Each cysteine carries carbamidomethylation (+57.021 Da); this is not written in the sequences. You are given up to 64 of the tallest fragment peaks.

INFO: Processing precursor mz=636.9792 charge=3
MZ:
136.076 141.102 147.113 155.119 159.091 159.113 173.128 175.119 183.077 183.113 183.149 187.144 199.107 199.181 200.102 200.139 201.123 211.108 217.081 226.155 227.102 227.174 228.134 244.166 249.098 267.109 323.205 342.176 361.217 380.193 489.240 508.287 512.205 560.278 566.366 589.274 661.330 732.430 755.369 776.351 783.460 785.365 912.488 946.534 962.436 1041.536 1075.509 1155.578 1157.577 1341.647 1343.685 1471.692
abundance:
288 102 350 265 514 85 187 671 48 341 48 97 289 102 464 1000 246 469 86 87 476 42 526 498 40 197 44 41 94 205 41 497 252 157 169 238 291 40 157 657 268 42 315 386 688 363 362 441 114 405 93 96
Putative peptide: NLNPEWNEEFKFSVR
Confidence in the match: 99%
Calculated monoisotopic mass: 1907.9166 Da
Precursor error: -0.4 ppm
Intensity explained: 46%
Residues the ladder does not order: N1-L2, P4-E5, F10-K11, S13-V14
Peak assignments: {"y1": 175.119, "y3": 361.217, "y4": 508.287, "y6": 783.460, "y7": 912.488, "y8": 1041.536, "y9": 1155.578, "y10": 1341.647, "b2": 228.134, "b3": 342.176, "b2-NH3": 211.108, "a2": 200.139, "internal PE-CO": 199.107, "internal PE": 227.102, "W immonium": 159.091}

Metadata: Organism(s): Arabidopsis thaliana. Experimental condition: strain: Col-0; material: roots; treatment: naphthyl acetic acid; dose: 5 µM; time: 3 days after treatment (17 days growth); medium: 0.3x Murashige and Skoog, 1% sucrose, liquid; extract: anti-GFP co-immunoprecipitation of crosslinked microsomes. The protease used was trypsin. Recorded on Q Exactive.